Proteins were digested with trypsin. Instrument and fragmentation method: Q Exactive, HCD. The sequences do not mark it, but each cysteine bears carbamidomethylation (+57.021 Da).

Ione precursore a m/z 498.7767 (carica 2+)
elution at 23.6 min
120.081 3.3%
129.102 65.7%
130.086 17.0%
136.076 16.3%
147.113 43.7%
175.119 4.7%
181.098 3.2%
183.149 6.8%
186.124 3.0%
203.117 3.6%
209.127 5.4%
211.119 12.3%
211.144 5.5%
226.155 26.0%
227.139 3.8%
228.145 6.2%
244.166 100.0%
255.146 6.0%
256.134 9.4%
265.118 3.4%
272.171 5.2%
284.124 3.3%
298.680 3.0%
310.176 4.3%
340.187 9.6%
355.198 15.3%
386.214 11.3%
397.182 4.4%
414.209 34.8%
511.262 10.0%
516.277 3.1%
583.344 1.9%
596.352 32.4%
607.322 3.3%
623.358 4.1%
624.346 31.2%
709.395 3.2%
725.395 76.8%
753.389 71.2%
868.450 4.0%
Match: ARGQ(+0.98)PLEPK
Reliability: probable
Alternative assignments: none
Theoretical neutral mass: 995.5400 Da
Precursor mass error: -1.2 ppm
Share of listed intensity explained: 89%
Stretches of unproven order: A1-R2, G3-Q4
Ions assigned:
120.081 3.3% "?"
129.102 65.7% "y(1)-H2O"
130.086 17.0% "y(1)-NH3"
136.076 16.3% "?"
147.113 43.7% "y(1)"
175.119 4.7% "?"
181.098 3.2% "?"
183.149 6.8% "int(PL-CO)"
186.124 3.0% "?"
203.117 3.6% "?"
209.127 5.4% "?"
211.119 12.3% "b(2)-NH3"
211.144 5.5% "int(PL)"
226.155 26.0% "y(2)-H2O"
227.139 3.8% "y(2)-NH3"
228.145 6.2% "b(2)"
244.166 100.0% "y(2)"
255.146 6.0% "?"
256.134 9.4% "b(5)++"
265.118 3.4% "?"
272.171 5.2% "?"
284.124 3.3% "int(GQ(+0.98)P)"
298.680 3.0% "?"
310.176 4.3% "?"
340.187 9.6% "int(Q(+0.98)PL)"
355.198 15.3% "y(3)-H2O"
386.214 11.3% "a(4)"
397.182 4.4% "b(4)-NH3"
414.209 34.8% "b(4)"
511.262 10.0% "b(5)"
516.277 3.1% "?"
583.344 1.9% "y(5)"
596.352 32.4% "a(6)"
607.322 3.3% "b(6)-NH3"
623.358 4.1% "?"
624.346 31.2% "b(6)"
709.395 3.2% "?"
725.395 76.8% "a(7)"
753.389 71.2% "b(7)"
868.450 4.0% "?"